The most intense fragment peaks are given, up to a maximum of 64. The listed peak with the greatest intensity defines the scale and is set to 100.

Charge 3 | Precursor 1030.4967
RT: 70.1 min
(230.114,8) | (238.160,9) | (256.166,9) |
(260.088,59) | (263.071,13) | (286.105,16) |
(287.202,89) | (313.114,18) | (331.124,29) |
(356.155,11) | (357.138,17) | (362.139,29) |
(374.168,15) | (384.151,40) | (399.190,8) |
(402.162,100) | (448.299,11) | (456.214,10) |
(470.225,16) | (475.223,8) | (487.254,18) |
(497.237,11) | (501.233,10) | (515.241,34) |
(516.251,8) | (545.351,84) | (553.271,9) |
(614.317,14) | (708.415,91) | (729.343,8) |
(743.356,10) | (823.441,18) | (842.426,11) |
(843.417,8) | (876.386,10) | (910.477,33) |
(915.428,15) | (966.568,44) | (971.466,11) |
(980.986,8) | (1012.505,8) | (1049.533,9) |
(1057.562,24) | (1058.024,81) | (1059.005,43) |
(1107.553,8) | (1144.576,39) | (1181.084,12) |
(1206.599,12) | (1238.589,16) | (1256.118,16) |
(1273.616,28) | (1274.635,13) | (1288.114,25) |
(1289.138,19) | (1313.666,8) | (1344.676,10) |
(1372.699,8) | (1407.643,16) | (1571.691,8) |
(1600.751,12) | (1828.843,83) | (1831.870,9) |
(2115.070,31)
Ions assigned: 238.160 -> y2 +GR[+6.0201], 448.299 -> y4 +PL, 545.351 -> y5 +P, 708.415 -> y6 +Y, 823.441 -> y7 +D, 910.477 -> y8 +S, 1144.576 -> y10 +SF, 1273.616 -> y11 +E, 1372.699 -> y12 +V, 1600.751 -> y13 +C[+125.0477], 1828.843 -> y15 +PM, 980.986 -> y16 2+ +K[+4.0251], 1058.024 -> y18 2+ +PG, 1107.553 -> y19 2+ +V, 1181.084 -> y20 2+ +M[+15.9949], 1238.589 -> y21 2+ +D, 1288.114 -> y22 2+ +V, 1344.676 -> y23 2+ +I, 260.088 -> b3 +SGD, 331.124 -> b4 +A, 402.162 -> b5 +A, 515.241 -> b6 +I, 614.317 -> b7 +V, 729.343 -> b8 +D, 876.386 -> b9 +M[+15.9949], 1256.118 -> y22-CH4SO 2+, 313.114 -> b4-H2O, 384.151 -> b5-H2O, 497.237 -> b6-H2O, 374.168 -> a5, 487.254 -> a6, 256.166 -> internal-AAI, 263.071 -> internal-DM[+15.9949], 287.202 -> internal-PGK[+4.0251], 362.139 -> internal-VDM[+15.9949], 475.223 -> internal-IVDM[+15.9949], 743.356 -> internal-PGK[+4.0251]PMC[+125.0477]
Likeliest peptide: SGDAAIVDM[+15.9949]VPGK[+4.0251]PMC[+125.0477]VESFSDYPPLGR[+6.0201] (confidence 0.90)
Measured neutral mass: 3088.468 Da

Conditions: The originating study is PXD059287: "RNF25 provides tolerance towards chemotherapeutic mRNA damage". This sample is of Homo sapiens origin. Sample details: strain: HAP1; material: cells; dose: 5 µM; time: 4 hours; extract: diGly (ubiquitin remnant) peptide enrichment. Proteins were subjected to digestion with trypsin. The peptide ions were fragmented by HCD; the mass spectrometer was Q Exactive Plus.